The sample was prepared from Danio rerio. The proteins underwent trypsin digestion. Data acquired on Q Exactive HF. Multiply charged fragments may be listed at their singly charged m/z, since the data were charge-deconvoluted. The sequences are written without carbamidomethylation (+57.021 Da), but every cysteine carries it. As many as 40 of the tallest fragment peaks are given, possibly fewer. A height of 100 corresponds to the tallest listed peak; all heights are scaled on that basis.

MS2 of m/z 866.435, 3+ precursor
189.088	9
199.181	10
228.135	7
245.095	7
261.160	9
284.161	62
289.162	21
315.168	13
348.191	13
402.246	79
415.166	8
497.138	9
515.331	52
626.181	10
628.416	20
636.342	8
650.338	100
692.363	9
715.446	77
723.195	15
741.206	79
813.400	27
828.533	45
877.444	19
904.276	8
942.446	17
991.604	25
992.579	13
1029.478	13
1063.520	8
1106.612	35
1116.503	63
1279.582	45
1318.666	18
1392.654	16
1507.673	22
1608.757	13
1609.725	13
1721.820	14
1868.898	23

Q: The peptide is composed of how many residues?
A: 23 amino acid residues.

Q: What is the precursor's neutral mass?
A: Multiplying (m/z − 1.00728) by 3 gives a neutral mass of 2596.283 Da.

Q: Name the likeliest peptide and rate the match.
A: STLINSLFLTDLYSSEYPGPSHR, 99%

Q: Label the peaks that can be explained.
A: [(650.338, "y6+"), (1116.503, "y10+"), (284.161, "b3-H2O+"), (1279.582, "y11+"), (813.400, "y7+"), (1868.898, "y16+"), (1507.673, "y13+"), (942.446, "y8+"), (1392.654, "y12+"), (1721.820, "y15+"), (315.168, "INS internal"), (1029.478, "y9+"), (1608.757, "y14+"), (348.191, "SLF internal"), (189.088, "b2+"), (261.160, "LF internal"), (228.135, "IN internal")]

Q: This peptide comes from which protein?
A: Septin (septin7a, Q4V966), residues 62 to 84.

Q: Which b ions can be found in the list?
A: b2.